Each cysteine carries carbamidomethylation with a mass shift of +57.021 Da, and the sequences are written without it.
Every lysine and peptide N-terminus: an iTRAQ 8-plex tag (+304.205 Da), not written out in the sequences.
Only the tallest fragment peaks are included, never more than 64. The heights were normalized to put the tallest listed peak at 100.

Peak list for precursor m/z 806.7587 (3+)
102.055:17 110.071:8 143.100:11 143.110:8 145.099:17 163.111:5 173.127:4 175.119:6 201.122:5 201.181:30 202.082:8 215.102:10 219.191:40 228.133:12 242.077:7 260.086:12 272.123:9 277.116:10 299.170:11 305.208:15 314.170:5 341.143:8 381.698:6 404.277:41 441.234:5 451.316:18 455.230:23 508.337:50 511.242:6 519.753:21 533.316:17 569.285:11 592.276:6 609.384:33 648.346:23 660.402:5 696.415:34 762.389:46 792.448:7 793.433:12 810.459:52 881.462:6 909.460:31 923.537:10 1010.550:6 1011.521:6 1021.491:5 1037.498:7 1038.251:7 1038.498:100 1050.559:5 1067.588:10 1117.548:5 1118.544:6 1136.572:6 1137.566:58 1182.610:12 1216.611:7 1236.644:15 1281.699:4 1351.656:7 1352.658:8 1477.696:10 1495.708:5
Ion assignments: 451.316 y1 +K | 508.337 y2 +G | 609.384 y3 +T | 696.415 y4 +S | 810.459 y5 +N | 923.537 y6 +L | 1067.588 y8 +GS | 1182.610 y9 +D | 1281.699 y10 +V | 404.277 b1 +V | 533.316 b2 +E | 648.346 b3 +D | 762.389 b4 +N | 909.460 b5 +F | 1038.498 b6 +E | 1137.566 b7 +V | 1236.644 b8 +V | 1351.656 b9 +D | 1495.708 b11 +GS | 792.448 y5-H2O | 793.433 y5-NH3 | 1050.559 y8-NH3 | 1021.491 b6-NH3 | 1477.696 b11-H2O | 881.462 a5 | 173.127 int(SL-CO) | 201.122 int(SL) | 202.082 int(NS) | 215.102 int(VD) | 228.133 int(LN) | 242.077 int(DGS-H2O) | 260.086 int(DGS) | 272.123 int(VDG) | 277.116 int(FE) | 314.170 int(VVD) | 102.055 imm. E | 305.208 intact tag | 1352.658 b9 isotope
Best candidate: VEDNFEVVDGSLNSTGK, 99%
Mods: only the fixed ones
Elemental formula: C90[13C]14H168N26[15N]2O37
Monoisotopic mass: 2417.2536 Da
Explained intensity: 73%
Bond coverage: 15 of 16
Organism: Penaeus vannamei
Neutral mass: 2417.254 Da
Residues the ladder does not order: G10-S11

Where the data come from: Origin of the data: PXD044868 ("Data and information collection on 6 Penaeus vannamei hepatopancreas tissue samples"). Biological source: Penaeus vannamei. enzyme=trypsin. Analysis was carried out on Q Exactive HF.